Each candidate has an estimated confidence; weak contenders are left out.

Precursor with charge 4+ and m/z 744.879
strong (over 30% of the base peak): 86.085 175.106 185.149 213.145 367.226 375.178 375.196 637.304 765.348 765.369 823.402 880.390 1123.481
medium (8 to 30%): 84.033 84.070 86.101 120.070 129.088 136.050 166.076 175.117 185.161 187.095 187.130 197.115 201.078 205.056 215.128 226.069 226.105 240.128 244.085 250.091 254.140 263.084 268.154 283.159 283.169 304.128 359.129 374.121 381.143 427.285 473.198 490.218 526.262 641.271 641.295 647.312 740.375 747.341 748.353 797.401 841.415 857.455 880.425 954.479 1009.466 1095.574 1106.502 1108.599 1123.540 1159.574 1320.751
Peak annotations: 175.117: y1 +R, 375.196: y3 +AE, 490.218: y4 +D, 637.304: y5 +F, 765.348: y6 +Q, 880.390: y7 +D, 1123.481: y9 +NE, 427.285: b4, 473.198: y4-NH3, 747.341: y6-H2O, 185.161: a2, 740.375: p-H2O++++
Best match: VILTAPGKNEDVTIVM(ox)GVNEDQFDAER
Reliability: good, 90%
Modified residues: oxidation on M16; Chemical formula: C127H206N34O46S; Monoisotopic mass: 2975.4546 Da; Share of listed intensity explained: 21%; Measured neutral mass: 2975.487 Da; Stretches of unproven order: V1-T4, A5-V18, N19-E20, A25-E26

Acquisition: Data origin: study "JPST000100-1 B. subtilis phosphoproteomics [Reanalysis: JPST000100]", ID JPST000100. Origin (species): Bacillus subtilis. Sample details: extract: phosphopeptide enrichment. Digestion enzyme: trypsin. Spectra were acquired on TripleTOF 5600.